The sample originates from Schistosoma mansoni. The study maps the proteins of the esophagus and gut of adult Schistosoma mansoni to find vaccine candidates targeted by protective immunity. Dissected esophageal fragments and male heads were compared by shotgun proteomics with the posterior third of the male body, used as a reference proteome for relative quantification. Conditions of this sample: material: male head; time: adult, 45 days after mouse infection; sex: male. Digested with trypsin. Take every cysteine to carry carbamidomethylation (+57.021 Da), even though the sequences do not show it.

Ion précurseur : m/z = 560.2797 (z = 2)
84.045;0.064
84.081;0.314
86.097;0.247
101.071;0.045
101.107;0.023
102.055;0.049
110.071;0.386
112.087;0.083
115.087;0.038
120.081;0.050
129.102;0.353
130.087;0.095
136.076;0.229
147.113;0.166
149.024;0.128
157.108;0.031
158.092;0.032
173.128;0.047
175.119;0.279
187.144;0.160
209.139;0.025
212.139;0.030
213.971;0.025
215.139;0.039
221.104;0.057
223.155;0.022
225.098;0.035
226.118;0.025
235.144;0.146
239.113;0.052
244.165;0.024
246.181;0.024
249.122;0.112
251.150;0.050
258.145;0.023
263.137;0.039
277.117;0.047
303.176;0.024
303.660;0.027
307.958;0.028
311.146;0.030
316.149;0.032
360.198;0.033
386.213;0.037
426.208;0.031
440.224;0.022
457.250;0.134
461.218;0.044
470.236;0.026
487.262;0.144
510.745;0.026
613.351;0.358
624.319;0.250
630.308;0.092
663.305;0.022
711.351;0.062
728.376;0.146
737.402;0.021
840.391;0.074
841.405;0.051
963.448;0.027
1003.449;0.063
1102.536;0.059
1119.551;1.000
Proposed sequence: VYEDRPGQR (prob. 99%)
Mods: none; Theoretical neutral mass: 1118.5469 Da; Mass error: -1.8 ppm; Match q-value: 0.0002; Neutral mass: 1118.545 Da
Explained peaks: imm E-H2O = 84.045 | imm Q = 101.071 | imm E = 102.055 | imm R-NH3 = 112.087 | imm Y = 136.076 | y1-H2O = 157.108 | y1-NH3 = 158.092 | y1 = 175.119 | a2 = 235.144 | b2 = 263.137 | y2 = 303.176 | y3 = 360.198 | int. DRPG = 426.208 | y4-NH3 = 440.224 | y4 = 457.250 | y8++ = 510.745 | y5 = 613.351 | b5 = 663.305 | y6-NH3 = 711.351 | y6 = 728.376 | y7-NH3 = 840.391 | y8-NH3 = 1003.449 | parent = 1119.551